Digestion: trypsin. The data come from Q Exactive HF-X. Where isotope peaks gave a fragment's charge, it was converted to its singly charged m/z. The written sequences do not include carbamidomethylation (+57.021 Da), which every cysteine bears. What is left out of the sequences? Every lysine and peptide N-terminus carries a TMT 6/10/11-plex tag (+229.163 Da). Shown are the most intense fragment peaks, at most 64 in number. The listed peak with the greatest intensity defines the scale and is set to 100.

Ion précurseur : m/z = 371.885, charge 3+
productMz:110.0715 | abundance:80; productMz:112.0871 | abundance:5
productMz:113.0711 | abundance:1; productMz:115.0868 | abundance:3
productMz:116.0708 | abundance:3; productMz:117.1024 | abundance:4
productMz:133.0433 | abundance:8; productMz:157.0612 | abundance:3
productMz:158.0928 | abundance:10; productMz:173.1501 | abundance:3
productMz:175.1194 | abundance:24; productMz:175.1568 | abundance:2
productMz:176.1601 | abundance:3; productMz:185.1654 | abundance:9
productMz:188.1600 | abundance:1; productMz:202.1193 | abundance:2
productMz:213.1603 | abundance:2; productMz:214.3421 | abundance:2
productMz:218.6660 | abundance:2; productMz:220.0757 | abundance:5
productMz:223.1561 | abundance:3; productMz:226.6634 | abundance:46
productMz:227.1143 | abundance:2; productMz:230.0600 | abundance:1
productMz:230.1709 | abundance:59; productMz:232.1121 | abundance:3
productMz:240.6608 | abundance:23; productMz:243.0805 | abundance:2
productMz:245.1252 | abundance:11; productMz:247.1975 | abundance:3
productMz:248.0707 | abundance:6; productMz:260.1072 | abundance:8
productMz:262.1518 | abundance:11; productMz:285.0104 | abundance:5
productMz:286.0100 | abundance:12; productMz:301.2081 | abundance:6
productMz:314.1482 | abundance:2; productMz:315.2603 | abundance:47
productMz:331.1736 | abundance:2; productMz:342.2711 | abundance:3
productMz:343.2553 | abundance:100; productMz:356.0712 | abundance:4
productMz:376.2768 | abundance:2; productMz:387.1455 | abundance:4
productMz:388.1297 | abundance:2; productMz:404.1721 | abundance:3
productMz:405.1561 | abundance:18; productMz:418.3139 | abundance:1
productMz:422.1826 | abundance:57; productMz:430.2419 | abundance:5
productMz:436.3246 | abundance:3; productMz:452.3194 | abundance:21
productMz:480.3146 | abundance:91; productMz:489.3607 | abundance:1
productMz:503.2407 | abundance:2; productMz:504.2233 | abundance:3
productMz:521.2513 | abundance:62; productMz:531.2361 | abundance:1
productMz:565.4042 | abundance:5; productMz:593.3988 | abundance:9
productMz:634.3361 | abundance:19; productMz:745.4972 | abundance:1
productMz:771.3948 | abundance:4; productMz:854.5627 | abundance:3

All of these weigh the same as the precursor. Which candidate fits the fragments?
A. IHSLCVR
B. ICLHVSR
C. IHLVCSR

The answer is C. Compare the matched b and y ions: 6 for A, 4 for B and 10 for C.

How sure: confident, 99%
Fragment ions:
110.0715,immonium H
112.0871,immonium R-NH3
133.0433,immonium C(cam)
158.0928,y1-NH3
175.1194,y1
185.1654,LV-CO internal
213.1603,LV internal
220.0757,CS-CO internal
230.0600,CS-H2O internal
230.1709,intact tag
232.1121,VC-CO internal
240.6608,b2 2+
245.1252,y2-NH3
248.0707,CS internal
260.1072,VC internal
262.1518,y2
315.2603,a1
343.2553,b1
404.1721,y3-H2O
405.1561,y3-NH3
422.1826,y3
452.3194,a2
480.3146,b2
503.2407,y4-H2O
504.2233,y4-NH3
521.2513,y4
565.4042,a3
593.3988,b3
634.3361,y5
771.3948,y6